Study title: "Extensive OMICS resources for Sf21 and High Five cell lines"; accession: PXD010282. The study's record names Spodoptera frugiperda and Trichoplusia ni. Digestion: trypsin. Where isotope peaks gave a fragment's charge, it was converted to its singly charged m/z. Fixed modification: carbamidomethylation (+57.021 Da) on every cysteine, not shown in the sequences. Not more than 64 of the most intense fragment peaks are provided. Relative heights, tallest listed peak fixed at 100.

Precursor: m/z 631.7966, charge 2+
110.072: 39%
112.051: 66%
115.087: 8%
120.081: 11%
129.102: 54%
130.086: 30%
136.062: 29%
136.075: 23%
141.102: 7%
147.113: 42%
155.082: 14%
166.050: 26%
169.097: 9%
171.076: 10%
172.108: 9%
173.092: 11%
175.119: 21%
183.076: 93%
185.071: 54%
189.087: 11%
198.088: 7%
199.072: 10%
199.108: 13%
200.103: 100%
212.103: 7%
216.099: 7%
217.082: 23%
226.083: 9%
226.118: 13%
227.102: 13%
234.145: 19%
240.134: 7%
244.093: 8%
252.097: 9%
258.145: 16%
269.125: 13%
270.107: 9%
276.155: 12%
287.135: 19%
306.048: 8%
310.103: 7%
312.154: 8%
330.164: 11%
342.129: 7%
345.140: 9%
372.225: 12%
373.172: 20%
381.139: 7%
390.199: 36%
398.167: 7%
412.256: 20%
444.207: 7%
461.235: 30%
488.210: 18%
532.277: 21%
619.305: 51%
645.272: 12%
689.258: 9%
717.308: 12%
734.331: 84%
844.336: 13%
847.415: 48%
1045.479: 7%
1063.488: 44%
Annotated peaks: 147.113 -> y(1) +K, 276.155 -> y(2) +E, 390.199 -> y(3) +N, 461.235 -> y(4) +A, 532.277 -> y(5) +A, 619.305 -> y(6) +S, 734.331 -> y(7) +N[Deamidated], 847.415 -> y(8) +L, 1063.488 -> y(10) +SE, 200.103 -> b(2) +AQ, 287.135 -> b(3) +S, 129.102 -> y(1)-H2O, 130.086 -> y(1)-NH3, 258.145 -> y(2)-H2O, 373.172 -> y(3)-NH3, 444.207 -> y(4)-NH3, 717.308 -> y(7)-NH3, 1045.479 -> y(10)-H2O, 183.076 -> b(2)-NH3, 269.125 -> b(3)-H2O, 270.107 -> b(3)-NH3, 398.167 -> b(4)-H2O, 172.108 -> a(2), 189.087 -> int(SE-CO), 198.088 -> int(QS-H2O), 199.072 -> int(SE-H2O), 216.099 -> int(QS), 217.082 -> int(SE), 226.083 -> int(NE-H2O), 244.093 -> int(NE), 312.154 -> int(SEL-H2O), 330.164 -> int(SEL), 345.140 -> int(QSE)
Candidates, best first:
- AQSELN[Deamidated]SAANEK, very strong
Formula: C50H83N15O23
Monoisotopic mass: 1261.5786 Da
Matched intensity: 62%
Cleavages seen: 10 of 11
Species: Spodoptera frugiperda
Precursor neutral mass: 1261.579 Da